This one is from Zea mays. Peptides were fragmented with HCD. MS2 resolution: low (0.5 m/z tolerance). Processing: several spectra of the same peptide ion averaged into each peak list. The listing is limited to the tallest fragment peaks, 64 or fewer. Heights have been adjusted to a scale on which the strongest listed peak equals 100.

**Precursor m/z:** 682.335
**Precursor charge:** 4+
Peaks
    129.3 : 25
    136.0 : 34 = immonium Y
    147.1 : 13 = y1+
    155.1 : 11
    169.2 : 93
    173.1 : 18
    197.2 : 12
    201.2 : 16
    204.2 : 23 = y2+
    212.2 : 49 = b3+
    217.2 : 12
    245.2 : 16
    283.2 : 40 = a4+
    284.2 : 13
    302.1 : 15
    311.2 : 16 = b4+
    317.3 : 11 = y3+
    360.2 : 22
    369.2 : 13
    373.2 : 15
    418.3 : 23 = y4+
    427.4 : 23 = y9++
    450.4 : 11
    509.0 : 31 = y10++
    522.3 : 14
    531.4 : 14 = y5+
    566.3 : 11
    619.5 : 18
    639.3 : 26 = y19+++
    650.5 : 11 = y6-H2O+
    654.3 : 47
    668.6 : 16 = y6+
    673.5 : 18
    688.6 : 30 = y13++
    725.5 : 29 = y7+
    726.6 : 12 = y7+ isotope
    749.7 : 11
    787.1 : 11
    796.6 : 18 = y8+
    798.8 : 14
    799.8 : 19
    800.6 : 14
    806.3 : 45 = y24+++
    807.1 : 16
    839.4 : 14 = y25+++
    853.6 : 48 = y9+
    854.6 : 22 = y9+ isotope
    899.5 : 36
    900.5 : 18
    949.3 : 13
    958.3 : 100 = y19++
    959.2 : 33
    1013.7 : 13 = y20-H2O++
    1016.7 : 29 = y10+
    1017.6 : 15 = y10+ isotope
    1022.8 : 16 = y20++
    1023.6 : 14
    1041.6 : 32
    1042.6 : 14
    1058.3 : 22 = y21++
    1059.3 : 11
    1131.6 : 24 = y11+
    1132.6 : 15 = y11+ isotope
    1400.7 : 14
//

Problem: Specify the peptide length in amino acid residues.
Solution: Residues: 28.

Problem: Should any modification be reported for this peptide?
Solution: No, none to report.

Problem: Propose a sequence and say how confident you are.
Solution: GGPVGDEAEPGRGATPFDYGAGHITLGK (confidence 99%)

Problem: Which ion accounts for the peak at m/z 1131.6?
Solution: m/z: 1131.6 | Ion: y11+ | Description: the last 11 residues (DYGAGHITLGK), charge 1+